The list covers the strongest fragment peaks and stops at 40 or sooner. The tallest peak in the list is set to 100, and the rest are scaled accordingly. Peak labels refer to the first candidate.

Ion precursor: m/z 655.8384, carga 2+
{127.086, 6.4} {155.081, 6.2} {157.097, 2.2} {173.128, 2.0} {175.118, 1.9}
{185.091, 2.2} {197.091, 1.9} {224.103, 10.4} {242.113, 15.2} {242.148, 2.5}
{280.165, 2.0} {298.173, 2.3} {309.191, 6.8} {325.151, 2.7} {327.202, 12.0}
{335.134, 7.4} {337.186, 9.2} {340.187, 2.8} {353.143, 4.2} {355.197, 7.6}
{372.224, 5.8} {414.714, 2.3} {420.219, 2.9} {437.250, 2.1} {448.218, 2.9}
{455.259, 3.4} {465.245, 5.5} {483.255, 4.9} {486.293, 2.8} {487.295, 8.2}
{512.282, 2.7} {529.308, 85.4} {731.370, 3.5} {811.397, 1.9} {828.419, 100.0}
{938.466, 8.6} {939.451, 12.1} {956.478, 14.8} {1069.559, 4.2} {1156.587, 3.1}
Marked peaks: 175.118 y1 +R | 529.308 y5 | 731.370 y7 +SD | 828.419 y8 +P | 414.714 y8^2+ | 956.478 y9 +Q | 1069.559 y10 +L | 1156.587 y11 +S | 155.081 b2 +GP | 242.113 b3 +S | 355.197 b4 +L | 483.255 b5 +Q | 512.282 y5-NH3 | 811.397 y8-NH3 | 938.466 y9-H2O | 939.451 y9-NH3 | 224.103 b3-H2O | 337.186 b4-H2O | 465.245 b5-H2O | 127.086 a2 | 327.202 a4 | 455.259 a5 | 157.097 internal PS-CO | 185.091 internal PS | 242.148 internal LQ | 280.165 internal PSL-H2O | 298.173 internal PSL
Best hit: GPSLQPSDPSLGR (confidence 99%)
PTMs: none | Chemical formula: C55H91N17O20 | Monoisotopic mass: 1309.6626 Da | Share of listed intensity explained: 86% | Bond coverage: 7 of 12

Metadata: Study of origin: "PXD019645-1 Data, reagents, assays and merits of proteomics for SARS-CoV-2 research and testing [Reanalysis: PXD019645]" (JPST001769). The enzyme used for digestion was trypsin. Spectra were acquired on Orbitrap Fusion Lumos.